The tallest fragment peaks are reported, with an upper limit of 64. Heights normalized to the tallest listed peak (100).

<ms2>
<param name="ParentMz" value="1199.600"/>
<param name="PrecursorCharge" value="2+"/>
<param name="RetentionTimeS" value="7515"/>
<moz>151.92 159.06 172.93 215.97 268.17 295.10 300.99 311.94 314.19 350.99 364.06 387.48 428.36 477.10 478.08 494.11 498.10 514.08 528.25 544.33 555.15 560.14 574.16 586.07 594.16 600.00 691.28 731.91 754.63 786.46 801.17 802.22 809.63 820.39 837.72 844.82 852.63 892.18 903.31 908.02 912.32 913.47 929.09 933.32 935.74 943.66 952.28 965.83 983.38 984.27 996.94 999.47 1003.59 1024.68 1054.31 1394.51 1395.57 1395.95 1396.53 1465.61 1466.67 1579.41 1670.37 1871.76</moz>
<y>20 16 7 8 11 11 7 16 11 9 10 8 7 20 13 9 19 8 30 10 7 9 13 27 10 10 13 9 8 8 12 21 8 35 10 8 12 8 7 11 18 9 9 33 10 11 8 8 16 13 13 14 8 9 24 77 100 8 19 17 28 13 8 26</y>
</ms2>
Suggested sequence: ITAIEYEIAPGSVAAYYPEANR
Confidence: 90%
Competing matches: n/a
Modifications: none | Calculated mass: 2397.1852 Da | Matched intensity: 34% | Backbone bonds with an ion: 9 of 21 | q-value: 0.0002 | Protein: FdhF/YdeP family oxidoreductase (cbbB, Q0K1F2) | Protein's organism: Cupriavidus necator | Precursor neutral mass: 2397.185 Da | Order taken from the database: I1-E5, P10-V13, P18-R22
What each peak is:
  268.17 b_3-18
  528.25 b_5
  586.07 y_5
  691.28 b_6
  802.22 b_7-18
  820.39 b_7
  912.32 y_7
  913.47 y_7 M+1
  933.32 b_8
  935.74 y_17(2+)
  983.38 y_8
  1054.31 y_9
  1394.51 y_13
  1465.61 y_14

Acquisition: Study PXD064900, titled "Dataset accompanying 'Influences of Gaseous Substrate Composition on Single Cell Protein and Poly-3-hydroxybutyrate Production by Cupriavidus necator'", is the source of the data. The biological source of the sample is Cupriavidus necator H16. Cell lysis and trypsin digestion by pressure cycling; nanoLC 240 min on Ultimate 3000 with Orbitrap Fusion Lumos, data-dependent OT-IT acquisition; label-free quantification in Proteome Discoverer. Sample conditions: strain: H16 (ATCC 17699); material: cell pellet; medium: defined minimal medium DSM 55 modified. Enzymatic digestion was performed using trypsin. The instrument in this experiment was Orbitrap Fusion Lumos. Expect fragment mass errors of up to 0.5 m/z.